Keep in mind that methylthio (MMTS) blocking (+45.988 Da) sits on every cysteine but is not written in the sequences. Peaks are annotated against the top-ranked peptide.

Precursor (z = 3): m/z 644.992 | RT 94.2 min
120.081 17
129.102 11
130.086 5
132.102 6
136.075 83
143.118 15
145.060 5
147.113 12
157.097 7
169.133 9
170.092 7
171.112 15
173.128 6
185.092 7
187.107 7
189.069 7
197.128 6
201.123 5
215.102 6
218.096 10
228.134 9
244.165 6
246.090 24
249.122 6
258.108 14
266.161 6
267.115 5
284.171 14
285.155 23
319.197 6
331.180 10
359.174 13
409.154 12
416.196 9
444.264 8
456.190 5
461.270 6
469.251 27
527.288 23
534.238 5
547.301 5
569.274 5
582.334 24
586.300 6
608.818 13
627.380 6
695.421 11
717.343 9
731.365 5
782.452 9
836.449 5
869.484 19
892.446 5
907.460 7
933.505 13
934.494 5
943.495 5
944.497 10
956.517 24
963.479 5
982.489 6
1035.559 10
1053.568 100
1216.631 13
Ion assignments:
* 129.102 = y1-H2O
* 130.086 = y1-NH3
* 136.075 = Imm-Y
* 143.118 = a2
* 147.113 = y1
* 157.097 = int. PS-CO
* 171.112 = b2
* 173.128 = int. SL-CO
* 185.092 = int. PS
* 189.069 = int. GM
* 201.123 = int. SL
* 218.096 = int. NM-CO
* 228.134 = int. IN
* 246.090 = int. NM
* 266.161 = y2-H2O
* 284.171 = y2
* 285.155 = int. GIN
* 331.180 = a4
* 359.174 = b4
* 409.154 = int. NMY
* 416.196 = int. MGIN
* 469.251 = y4
* 527.288 = y10(2+)
* 569.274 = b6-NH3
* 582.334 = y5
* 586.300 = b6
* 608.818 = y11(2+)
* 695.421 = y6
* 717.343 = b7
* 731.365 = y13(2+)
* 782.452 = y7
* 869.484 = y8
* 956.517 = y9
* 1035.559 = y10-H2O
* 1053.568 = y10
* 1216.631 = y11
Hits:
- LGMGINMYPSSSLLGQHK, almost certain
Chemical formula: C84H137N23O25S2
Theoretical neutral mass: 1931.9597 Da
Intensity explained: 76%
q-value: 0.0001
Stretches of unproven order: L1-G2, M3-G4, G15-Q16

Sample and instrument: The biological source of the sample is Marchantia polymorpha. Proteolysis: trypsin. Instrument = Orbitrap Exploris 480; fragmentation = HCD.